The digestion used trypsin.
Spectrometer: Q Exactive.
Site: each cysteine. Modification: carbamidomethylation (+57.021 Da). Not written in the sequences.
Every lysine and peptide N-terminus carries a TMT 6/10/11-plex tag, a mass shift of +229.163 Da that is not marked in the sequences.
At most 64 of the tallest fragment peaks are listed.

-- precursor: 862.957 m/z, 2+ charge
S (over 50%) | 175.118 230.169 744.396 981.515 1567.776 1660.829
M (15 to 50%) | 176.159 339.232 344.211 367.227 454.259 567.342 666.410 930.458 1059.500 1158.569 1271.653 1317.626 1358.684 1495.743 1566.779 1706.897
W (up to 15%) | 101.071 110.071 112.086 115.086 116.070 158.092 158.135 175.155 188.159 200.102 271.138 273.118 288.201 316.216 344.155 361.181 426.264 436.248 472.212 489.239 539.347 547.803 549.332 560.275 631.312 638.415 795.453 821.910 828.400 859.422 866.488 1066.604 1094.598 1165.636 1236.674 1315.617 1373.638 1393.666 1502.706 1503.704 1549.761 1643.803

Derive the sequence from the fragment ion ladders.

For the precursor at m/z 862.957 in charge state 2+, the neutral mass is 1723.899 Da.

Take water plus a proton (19.018) as the start and read the y series from the C-terminus:
y1 175.118: +156.100 = R
y(n) 361.181: +186.063 = possibly W, or A + D, or E + G
y(n) 489.239: +128.058 = Q
y(n) 560.275: +71.036 = A
y(n) 631.312: +71.037 = A
y(n) 744.396: +113.084 = L/I
y(n) 859.422: +115.026 = D
y(n) 930.458: +71.036 = A
y(n) 1059.500: +129.042 = E
y(n) 1158.569: +99.069 = V
y(n) 1271.653: +113.084 = L/I
y(n) 1358.684: +87.031 = S
From the end of the y ladder to the whole peptide (MH+): 366.22 = H with the terminal +229.16

b fragments, read from the N-terminus, starting with one proton (1.007):
b1 367.227: +366.220 = H with the terminal +229.16
b2 454.259: +87.032 = S
b3 567.342: +113.083 = L/I
b4 666.410: +99.068 = V
b5 795.453: +129.043 = E
b6 866.488: +71.035 = A
b7 981.515: +115.027 = D
b8 1094.598: +113.083 = L/I
b9 1165.636: +71.038 = A
b10 1236.674: +71.038 = A

Together the steps give HSLVEADLAAQ<gap 186.063>R, with each open stretch written as its mass. Any L could be I.

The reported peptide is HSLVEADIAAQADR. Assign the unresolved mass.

186.063 Da is AD, whose residues add up to 186.064.
The peptide's calculated mass is 1723.906 Da.

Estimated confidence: confident
Assigned peaks:
175.118 y1
361.181 y3
489.239 y4
560.275 y5
631.312 y6
744.396 y7
859.422 y8
930.458 y9
1059.500 y10
1158.569 y11
1271.653 y12
1358.684 y13
367.227 b1
454.259 b2
567.342 b3
666.410 b4
795.453 b5
866.488 b6
981.515 b7
1094.598 b8
547.803 b8^2
1165.636 b9
1236.674 b10
158.092 y1-NH3
273.118 y2-NH3
344.155 y3-NH3
472.212 y4-NH3
436.248 b2-H2O
549.332 b3-H2O
339.232 a1
426.264 a2
539.347 a3
638.415 a4
1066.604 a8
200.102 AQ internal
271.138 AAQ internal
101.071 imm(Q)
110.071 imm(H)
112.086 imm(R-NH3)
230.169 whole tag